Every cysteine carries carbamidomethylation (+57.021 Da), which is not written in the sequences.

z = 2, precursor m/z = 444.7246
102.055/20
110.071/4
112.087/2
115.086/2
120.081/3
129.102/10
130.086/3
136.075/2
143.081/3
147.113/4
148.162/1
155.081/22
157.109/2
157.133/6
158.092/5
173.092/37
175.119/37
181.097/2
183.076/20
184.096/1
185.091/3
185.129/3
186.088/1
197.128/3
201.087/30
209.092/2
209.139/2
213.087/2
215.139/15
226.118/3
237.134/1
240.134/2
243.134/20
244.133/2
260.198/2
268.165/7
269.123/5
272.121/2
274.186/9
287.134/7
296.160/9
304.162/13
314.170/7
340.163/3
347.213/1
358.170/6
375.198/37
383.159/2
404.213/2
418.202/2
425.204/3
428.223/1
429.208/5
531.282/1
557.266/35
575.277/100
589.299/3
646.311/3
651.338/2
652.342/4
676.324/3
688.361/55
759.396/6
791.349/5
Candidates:
1. EALEAAER (prob. 0.99)
Elemental formula: C36H61N11O15
Error: -0.2 ppm
Cleavages seen: 6 of 7
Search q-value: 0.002
Peak labels: 102.06 a1; 112.09 R-NH3 immonium; 115.09 internal-AA-CO; 143.08 internal-AA; 157.11 y1-H2O; 157.13 internal-AL-CO; 158.09 y1-NH3; 173.09 a2; 175.12 y1; 183.08 b2-H2O; 185.13 internal-AL; 201.09 b2; 215.14 internal-LE-CO; 243.13 internal-LE; 287.13 y2-NH3; 296.16 b3-H2O; 304.16 y2; 314.17 b3; 358.17 y3-NH3; 375.20 y3; 425.20 b4-H2O; 428.22 y4-H2O; 429.21 y4-NH3; 557.27 y5-H2O; 575.28 y5; 688.36 y6; 759.40 y7

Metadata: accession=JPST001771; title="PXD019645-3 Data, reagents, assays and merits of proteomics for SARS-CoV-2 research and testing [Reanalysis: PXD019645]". Experimental condition: material: cells. The protein sample was treated with trypsin for digestion. Spectra from Orbitrap Fusion Lumos.